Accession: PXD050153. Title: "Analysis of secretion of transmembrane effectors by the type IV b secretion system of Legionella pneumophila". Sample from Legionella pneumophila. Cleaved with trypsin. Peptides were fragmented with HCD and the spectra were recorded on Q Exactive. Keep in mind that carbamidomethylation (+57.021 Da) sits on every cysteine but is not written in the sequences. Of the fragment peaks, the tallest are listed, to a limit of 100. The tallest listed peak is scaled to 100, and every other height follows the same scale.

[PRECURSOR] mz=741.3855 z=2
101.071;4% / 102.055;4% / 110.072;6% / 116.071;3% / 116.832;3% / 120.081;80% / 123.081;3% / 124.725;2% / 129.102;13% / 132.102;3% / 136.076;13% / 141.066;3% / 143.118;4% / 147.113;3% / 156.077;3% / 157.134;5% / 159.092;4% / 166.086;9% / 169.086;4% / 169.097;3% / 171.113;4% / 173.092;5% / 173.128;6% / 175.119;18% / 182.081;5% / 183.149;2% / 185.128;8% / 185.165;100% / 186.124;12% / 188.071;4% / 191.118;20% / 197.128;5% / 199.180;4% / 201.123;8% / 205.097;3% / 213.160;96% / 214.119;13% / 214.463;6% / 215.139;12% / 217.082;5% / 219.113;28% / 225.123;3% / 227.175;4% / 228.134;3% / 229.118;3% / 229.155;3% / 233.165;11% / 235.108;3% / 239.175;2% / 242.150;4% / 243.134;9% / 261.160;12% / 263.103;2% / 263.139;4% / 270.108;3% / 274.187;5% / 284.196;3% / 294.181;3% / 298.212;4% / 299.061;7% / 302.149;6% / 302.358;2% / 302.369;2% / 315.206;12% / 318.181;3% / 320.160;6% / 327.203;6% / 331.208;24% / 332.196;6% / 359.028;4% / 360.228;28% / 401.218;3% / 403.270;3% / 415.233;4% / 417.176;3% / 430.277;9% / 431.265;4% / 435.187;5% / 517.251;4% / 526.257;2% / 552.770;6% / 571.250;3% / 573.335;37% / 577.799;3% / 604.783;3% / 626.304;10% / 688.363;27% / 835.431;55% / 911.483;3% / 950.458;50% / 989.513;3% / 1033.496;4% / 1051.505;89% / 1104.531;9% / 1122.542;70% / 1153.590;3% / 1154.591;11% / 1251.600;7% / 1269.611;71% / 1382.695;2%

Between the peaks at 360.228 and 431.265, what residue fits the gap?
The residue matching the gap of 71.037 is alanine (A), residue mass 71.037.

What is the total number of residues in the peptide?
13 residues long.

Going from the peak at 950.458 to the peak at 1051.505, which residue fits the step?
Delta = 101.047; match: threonine (T) (residue mass 101.048).

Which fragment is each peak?
120.081 (imm F), 173.092 (AT internal), 175.119 (y1), 185.165 (a2), 191.118 (FA-CO internal), 213.160 (b2), 215.139 (E[Methyl]V-CO internal), 217.082 (TD internal), 219.113 (FA internal), 225.123 (E[Methyl]V-H2O internal), 233.165 (LF-CO internal), 235.108 (DF-CO internal), 243.134 (E[Methyl]V internal), 261.160 (LF internal), 263.103 (DF internal), 274.187 (y2), 302.149 (FAT-H2O internal), 320.160 (FAT internal), 331.208 (y3), 332.196 (LFA internal), 360.228 (b3), 403.270 (a4), 430.277 (y4), 431.265 (b4), 435.187 (FATD internal), 517.251 (y9-H2O++), 526.257 (y9++), 552.770 (y10-H2O++), 573.335 (y5), 626.304 (y11-H2O++), 688.363 (y6), 835.431 (y7), 950.458 (y8), 1033.496 (y9-H2O), 1051.505 (y9), 1104.531 (y10-H2O), 1122.542 (y10), 1251.600 (y11-H2O), 1269.611 (y11), 1382.695 (y12)

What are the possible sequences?
VLFATDFDE[Methyl]VGVR
Confidence: probable, 90%
Not ruled out: n/a

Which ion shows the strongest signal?
For m/z 185.165, the assignment is a2: the first 2 residues (VL), charge 1+, minus CO.

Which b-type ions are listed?
b2, b3 and b4.